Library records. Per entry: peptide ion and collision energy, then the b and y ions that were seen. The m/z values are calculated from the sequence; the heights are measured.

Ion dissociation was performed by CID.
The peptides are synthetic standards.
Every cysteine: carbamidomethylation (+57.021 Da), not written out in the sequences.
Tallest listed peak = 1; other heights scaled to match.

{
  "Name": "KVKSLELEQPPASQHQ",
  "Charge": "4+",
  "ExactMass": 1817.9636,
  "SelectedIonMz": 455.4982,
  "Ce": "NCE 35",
  "mass_to_charge": [147.076, 148.437, 186.132, 222.152, 228.171, 229.146, 250.117, 278.694, 284.135, 334.162, 343.216, 352.541, 356.266, 382.688, 384.892, 399.758, 412.194, 417.243, 440.922, 443.298, 446.717, 464.279, 469.933, 499.226, 511.239, 528.308, 531.274, 556.382, 558.305, 564.297, 567.781, 570.263, 576.835, 625.361, 632.302, 660.880, 667.316, 685.424, 704.396, 732.360, 764.369, 768.425, 796.407, 798.508, 892.427, 927.551, 1055.609],
  "y": [0.04, 0.01, 0.01, 0.01, 0.02, 0.01, 0.04, 0.01, 0.03, 0.05, 0.02, 0.09, 0.02, 0.62, 0.13, 0.02, 0.05, 0.16, 0.13, 0.12, 0.94, 0.06, 0.04, 0.25, 0.06, 1.00, 0.01, 0.01, 0.19, 0.03, 0.03, 0.21, 0.15, 0.01, 0.01, 0.06, 0.36, 0.01, 0.01, 0.01, 0.03, 0.01, 0.01, 0.01, 0.01, 0.01, 0.01],
  "ion": ["y1", "b4+++", "b5+++", "b4++", "b2", "b6+++", "y4++", "b5++", "y2", "y6++", "b6++", "b9+++", "b3", "y7++", "b10+++", "b7++", "y3", "b11+++", "b12+++", "b4", "y8++", "b8++", "b13+++", "y4", "y9++", "b9++", "y14+++", "b5", "b15+++", "y15+++", "y10++", "y5", "b10++", "b11++", "y11++", "b12++", "y6", "b6", "b13++", "y13++", "y7", "b14++", "y14++", "b7", "y8", "b8", "b9"]
}

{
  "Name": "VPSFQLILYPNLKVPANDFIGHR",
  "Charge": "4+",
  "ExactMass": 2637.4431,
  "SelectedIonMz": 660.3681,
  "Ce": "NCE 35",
  "mass_to_charge": [185.103, 197.128, 210.455, 241.645, 284.160, 310.491, 312.178, 315.180, 369.199, 372.693, 375.865, 418.563, 429.714, 431.229, 456.258, 465.233, 482.283, 494.272, 513.759, 526.623, 559.287, 563.294, 580.978, 618.672, 627.341, 629.352, 672.372, 683.883, 694.062, 736.748, 740.905, 744.379, 757.443, 785.456, 785.771, 789.431, 806.977, 814.781, 822.118, 847.132, 855.503, 858.422, 870.963, 891.022, 898.540, 927.505, 929.459, 948.043, 984.047, 1005.557, 1026.512, 1040.589, 1061.603, 1079.091, 1104.618, 1125.580, 1135.633, 1158.656, 1221.668, 1232.673, 1253.675, 1272.699, 1366.759, 1385.783, 1513.878, 1612.946],
  "y": [0.01, 0.01, 0.01, 0.01, 0.01, 0.01, 0.01, 0.04, 0.20, 0.02, 0.01, 0.01, 0.02, 0.01, 0.01, 0.01, 0.20, 0.01, 0.05, 0.52, 0.03, 0.03, 0.26, 0.07, 0.07, 0.07, 0.07, 0.05, 0.06, 0.02, 0.08, 0.03, 0.02, 0.14, 0.14, 1.00, 0.06, 0.03, 0.01, 0.06, 0.01, 0.02, 0.21, 0.01, 0.27, 0.14, 0.01, 0.01, 0.03, 0.26, 0.09, 0.02, 0.11, 0.07, 0.01, 0.02, 0.01, 0.01, 0.01, 0.01, 0.01, 0.01, 0.01, 0.01, 0.01, 0.01],
  "ion": ["y3++", "b2", "y5+++", "y4++", "b3", "y8+++", "y2", "y5++", "y3", "y6++", "y10+++", "y11+++", "y7++", "b4", "y12+++", "y8++", "y4", "y13+++", "y9++", "y14+++", "b5", "y10++", "y15+++", "y16+++", "y11++", "y5", "b6", "y12++", "y18+++", "y19+++", "y13++", "y6", "b13++", "b7", "y20+++", "y14++", "b14++", "y21+++", "b22+++", "y22+++", "b15++", "y7", "y15++", "b16++", "b8", "y16++", "y8", "b17++", "y17++", "b18++", "y9", "y18++", "b9", "b19++", "y19++", "y10", "b20++", "b10", "y21++", "b22++", "y11", "b11", "y12", "b12", "b13", "b14"]
}

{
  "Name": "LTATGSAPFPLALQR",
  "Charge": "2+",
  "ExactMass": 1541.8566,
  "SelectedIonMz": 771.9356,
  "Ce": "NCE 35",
  "mass_to_charge": [286.176, 303.178, 387.224, 416.262, 444.245, 471.282, 487.299, 506.801, 531.277, 550.317, 578.827, 600.383, 602.314, 629.351, 664.870, 697.436, 699.367, 715.394, 844.504, 846.436, 941.557, 1012.594, 1056.572, 1099.626, 1127.609, 1156.647, 1240.694, 1257.695, 1328.732, 1368.752, 1429.780],
  "y": [0.01, 0.01, 0.02, 0.04, 0.01, 0.04, 0.04, 0.01, 0.02, 0.01, 0.01, 0.01, 0.11, 0.05, 0.06, 0.16, 0.01, 0.01, 0.02, 0.04, 1.00, 0.13, 0.02, 0.06, 0.02, 0.09, 0.01, 0.02, 0.01, 0.01, 0.01],
  "ion": ["b3", "y2", "b4", "y3", "b5", "y8++", "y4", "y9++", "b6", "y10++", "y11++", "y5", "b7", "y12++", "y13++", "y6", "b8", "y14++", "y7", "b9", "y8", "y9", "b11", "y10", "b12", "y11", "b13", "y12", "y13", "b14", "y14"]
}

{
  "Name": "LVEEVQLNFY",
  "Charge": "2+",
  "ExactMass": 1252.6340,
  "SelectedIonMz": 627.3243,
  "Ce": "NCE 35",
  "mass_to_charge": [182.081, 213.160, 329.150, 342.202, 443.193, 471.245, 556.277, 570.313, 684.335, 698.372, 783.404, 811.456, 912.446, 925.499, 1041.489, 1072.567],
  "y": [0.07, 0.03, 0.29, 0.04, 0.27, 0.18, 0.61, 1.00, 0.94, 0.65, 0.15, 0.44, 0.04, 0.34, 0.02, 0.46],
  "ion": ["y1", "b2", "y2", "b3", "y3", "b4", "y4", "b5", "y5", "b6", "y6", "b7", "y7", "b8", "y8", "b9"]
}

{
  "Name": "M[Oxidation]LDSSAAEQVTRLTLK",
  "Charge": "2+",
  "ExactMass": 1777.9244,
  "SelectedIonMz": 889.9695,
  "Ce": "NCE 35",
  "mass_to_charge": [260.197, 261.127, 361.245, 376.154, 463.186, 474.329, 479.806, 544.327, 550.218, 615.364, 630.430, 653.309, 692.292, 702.396, 731.477, 759.910, 760.375, 816.452, 816.917, 821.335, 830.546, 949.393, 958.604, 1048.462, 1087.647, 1149.509, 1158.684, 1229.721, 1305.610, 1316.753, 1403.785, 1418.694, 1518.812, 1519.742, 1632.826],
  "y": [0.04, 0.02, 0.06, 0.05, 0.03, 0.11, 0.01, 0.02, 0.02, 0.02, 0.11, 0.09, 0.05, 1.00, 0.18, 0.15, 0.27, 0.20, 0.20, 0.07, 0.19, 0.06, 0.19, 0.07, 0.16, 0.04, 0.21, 0.11, 0.09, 0.06, 0.06, 0.07, 0.04, 0.15, 0.11],
  "ion": ["y2", "b2", "y3", "b3", "b4", "y4", "y8++", "y9++", "b5", "y11++", "y5", "b12++", "b7", "y13++", "y6", "y14++", "b14++", "y15++", "b15++", "b8", "y7", "b9", "y8", "b10", "y9", "b11", "y10", "y11", "b12", "y12", "y13", "b13", "y14", "b14", "b15"]
}

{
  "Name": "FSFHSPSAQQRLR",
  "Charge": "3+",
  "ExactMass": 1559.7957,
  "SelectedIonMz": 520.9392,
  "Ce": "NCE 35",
  "mass_to_charge": [175.119, 235.108, 260.121, 288.203, 352.164, 382.176, 386.233, 395.680, 431.198, 444.304, 478.275, 495.227, 521.791, 559.257, 572.363, 590.321, 606.267, 637.307, 663.855, 693.849, 700.421, 703.320, 707.371, 771.458, 790.352, 858.490, 861.389, 989.448],
  "y": [0.07, 0.09, 0.01, 0.04, 0.01, 0.05, 0.04, 0.04, 0.08, 0.07, 0.71, 0.05, 0.01, 0.20, 0.04, 1.00, 0.12, 0.02, 0.60, 0.06, 0.05, 0.05, 0.20, 0.02, 0.01, 0.01, 0.02, 0.01],
  "ion": ["y1", "b2", "b4++", "y2", "b6++", "b3", "y6++", "b7++", "b8++", "y3", "y8++", "b9++", "y9++", "b10++", "y4", "y10++", "b5", "b11++", "y11++", "b12++", "y5", "b6", "y12++", "y6", "b7", "y7", "b8", "b9"]
}

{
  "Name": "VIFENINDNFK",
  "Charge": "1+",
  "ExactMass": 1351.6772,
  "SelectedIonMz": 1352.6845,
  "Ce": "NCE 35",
  "mass_to_charge": [408.224, 489.271, 523.251, 603.314, 637.294, 716.398, 750.378, 830.441, 864.421, 945.468, 993.464, 1059.510, 1140.532, 1206.579, 1253.616],
  "y": [0.18, 0.07, 0.19, 0.23, 0.87, 0.56, 0.43, 0.31, 0.84, 0.29, 0.29, 0.21, 1.00, 0.63, 0.04],
  "ion": ["y3", "b4", "y4", "b5", "y5", "b6", "y6", "b7", "y7", "b8", "y8", "b9", "y9", "b10", "y10"]
}

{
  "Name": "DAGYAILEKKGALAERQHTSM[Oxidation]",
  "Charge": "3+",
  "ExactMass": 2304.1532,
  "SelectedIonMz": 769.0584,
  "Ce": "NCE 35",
  "mass_to_charge": [244.093, 253.085, 310.129, 354.133, 388.179, 407.156, 452.701, 478.193, 481.253, 488.219, 491.192, 545.301, 580.280, 591.277, 608.791, 619.250, 672.838, 701.390, 704.361, 736.886, 775.352, 801.407, 833.404, 843.962, 857.949, 904.394, 907.992, 914.491, 950.009, 961.499, 975.431, 976.521, 1027.045, 1031.541, 1060.052, 1070.561, 1088.515, 1089.594, 1095.570, 1146.615, 1159.552, 1216.574, 1217.652, 1530.816],
  "y": [0.05, 0.03, 0.03, 0.06, 0.02, 0.08, 0.04, 0.13, 0.03, 0.03, 0.07, 0.06, 0.02, 0.12, 0.11, 0.06, 0.25, 0.24, 0.17, 1.00, 0.06, 0.15, 0.06, 0.04, 0.78, 0.13, 0.14, 0.55, 0.73, 0.02, 0.12, 0.47, 0.32, 0.27, 0.26, 0.16, 0.06, 0.04, 0.57, 0.03, 0.02, 0.06, 0.03, 0.01],
  "ion": ["b3", "y2", "y5++", "y3", "y6++", "b4", "y7++", "b5", "b9++", "y8++", "y4", "b10++", "y10++", "b6", "y11++", "y5", "y12++", "b14++", "b7", "y13++", "y6", "y14++", "b8", "b16++", "y15++", "y7", "b17++", "y16++", "y17++", "b9", "y8", "b18++", "b19++", "y18++", "y19++", "b20++", "y9", "b10", "y20++", "b11", "y10", "y11", "b12", "b15"]
}

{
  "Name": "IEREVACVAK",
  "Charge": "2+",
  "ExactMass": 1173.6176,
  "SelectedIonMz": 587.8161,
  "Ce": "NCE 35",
  "mass_to_charge": [218.150, 243.134, 314.177, 317.218, 324.181, 349.695, 388.702, 399.235, 429.711, 466.753, 477.249, 479.245, 514.763, 528.278, 531.274, 548.286, 627.346, 647.354, 698.383, 776.397, 858.414, 932.498, 957.482, 1028.519, 1061.541],
  "y": [0.28, 0.03, 0.01, 0.12, 0.01, 0.01, 0.01, 0.09, 0.14, 0.64, 0.16, 0.10, 0.03, 0.11, 0.06, 0.18, 0.17, 0.10, 0.29, 0.15, 0.45, 0.03, 0.84, 1.00, 0.01],
  "ion": ["y2", "b2", "b5++", "y3", "y6++", "b6++", "y7++", "b3", "b7++", "y8++", "y4", "b8++", "b9++", "b4", "y9++", "y5", "b5", "y6", "b6", "y7", "b7", "y8", "b8", "b9", "y9"]
}

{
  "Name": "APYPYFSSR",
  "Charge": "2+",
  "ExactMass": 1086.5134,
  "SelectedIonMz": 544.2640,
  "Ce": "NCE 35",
  "mass_to_charge": [169.097, 175.119, 262.151, 330.161, 332.160, 349.183, 378.687, 429.213, 460.219, 496.251, 508.745, 592.277, 659.315, 739.345, 756.367, 826.377, 913.409, 919.431, 1016.484],
  "y": [0.04, 0.02, 0.02, 0.01, 0.18, 0.04, 0.11, 0.05, 0.70, 0.07, 0.18, 0.02, 0.09, 0.02, 1.00, 0.01, 0.01, 0.21, 0.01],
  "ion": ["b2", "y1", "y2", "y5++", "b3", "y3", "y6++", "b4", "y7++", "y4", "y8++", "b5", "y5", "b6", "y6", "b7", "b8", "y7", "y8"]
}

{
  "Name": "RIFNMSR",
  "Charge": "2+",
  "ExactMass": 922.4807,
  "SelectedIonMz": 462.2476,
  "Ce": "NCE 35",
  "mass_to_charge": [175.119, 254.121, 262.151, 266.156, 270.192, 331.676, 375.192, 384.197, 393.191, 417.261, 507.234, 531.304, 654.303, 662.344, 749.376, 767.387],
  "y": [0.55, 0.02, 0.13, 0.01, 0.07, 0.02, 0.06, 0.03, 0.10, 0.19, 0.14, 0.43, 0.80, 0.64, 0.89, 1.00],
  "ion": ["y1", "y4++", "y2", "b4++", "b2", "b5++", "b6++", "y6++", "y3", "b3", "y4", "b4", "y5", "b5", "b6", "y6"]
}

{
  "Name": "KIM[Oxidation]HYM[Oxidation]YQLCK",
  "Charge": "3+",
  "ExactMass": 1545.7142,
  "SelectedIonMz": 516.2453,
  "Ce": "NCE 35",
  "mass_to_charge": [147.113, 154.075, 195.114, 210.617, 242.186, 263.644, 274.647, 307.143, 345.176, 356.178, 389.222, 418.693, 420.228, 429.696, 500.225, 526.281, 548.286, 564.254, 579.757, 620.796, 653.275, 689.344, 700.812, 709.817, 711.349, 836.379, 858.385, 999.443, 1021.448, 1127.501, 1158.507, 1240.585],
  "y": [0.02, 0.01, 0.01, 0.01, 0.01, 0.03, 0.02, 0.15, 0.07, 0.04, 0.02, 0.14, 0.21, 0.05, 0.14, 0.31, 0.18, 0.21, 0.20, 0.34, 0.37, 0.04, 0.23, 0.85, 1.00, 0.02, 0.17, 0.02, 0.04, 0.01, 0.01, 0.01],
  "ion": ["y1", "y2++", "b3++", "y3++", "b2", "b4++", "y4++", "y2", "b5++", "y5++", "b3", "b6++", "y3", "y6++", "b7++", "b4", "y4", "b8++", "y8++", "b9++", "y9++", "b5", "b10++", "y10++", "y5", "b6", "y6", "b7", "y7", "b8", "y8", "b9"]
}

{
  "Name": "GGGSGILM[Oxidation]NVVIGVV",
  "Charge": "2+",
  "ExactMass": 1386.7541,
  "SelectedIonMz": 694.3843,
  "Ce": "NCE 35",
  "mass_to_charge": [217.155, 259.104, 274.176, 316.125, 387.260, 429.209, 486.329, 542.293, 585.397, 803.372, 846.475, 902.440, 959.559, 1001.508, 1114.593, 1129.665, 1171.614, 1270.682, 1273.718],
  "y": [0.06, 0.01, 0.21, 0.04, 0.26, 0.08, 0.18, 0.11, 0.18, 0.04, 0.06, 0.18, 0.12, 0.59, 0.89, 0.02, 1.00, 0.04, 0.01],
  "ion": ["y2", "b4", "y3", "b5", "y4", "b6", "y5", "b7", "y6", "b9", "y8", "b10", "y9", "b11", "b12", "y11", "b13", "b14", "y13"]
}